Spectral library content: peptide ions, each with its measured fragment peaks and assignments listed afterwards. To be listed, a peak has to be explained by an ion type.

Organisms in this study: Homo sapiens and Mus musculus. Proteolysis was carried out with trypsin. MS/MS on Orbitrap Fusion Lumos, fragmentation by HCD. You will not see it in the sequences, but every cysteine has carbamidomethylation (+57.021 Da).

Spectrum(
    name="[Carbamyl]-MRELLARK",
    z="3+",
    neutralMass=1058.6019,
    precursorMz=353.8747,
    x=[147.059, 147.113, 175.054, 187.629, 228.146, 244.171, 258.157, 286.151, 286.188, 303.161, 303.214, 314.129, 331.155, 341.230, 348.200, 357.225, 374.251, 432.203, 434.280, 434.773, 443.171, 443.285, 448.742, 457.256, 460.198, 470.309, 487.335, 545.287, 555.271, 556.255, 573.282, 600.419],
    rel=[4, 11, 3, 2, 5, 7, 3, 5, 6, 2, 7, 6, 25, 5, 2, 10, 100, 31, 3, 4, 18, 13, 3, 2, 80, 6, 62, 22, 2, 8, 39, 4],
    assignment=["a1+", "y1+", "b1+", "y3++", "internal-AR", "y4++", "internal-RE-CO", "internal-RE", "y2-NH3+", "a2+", "y2+", "b2-NH3+", "b2+", "internal-LAR", "p-NH3+++", "y3-NH3+", "y3+", "a3+", "y7-H2O++", "y7-NH3++", "b3-NH3+", "y7++", "b7-NH3++", "b7++", "b3+", "y4-NH3+", "y4+", "a4+", "b4-H2O+", "b4-NH3+", "b4+", "y5+"]
)
ID confidence: very likely, 90%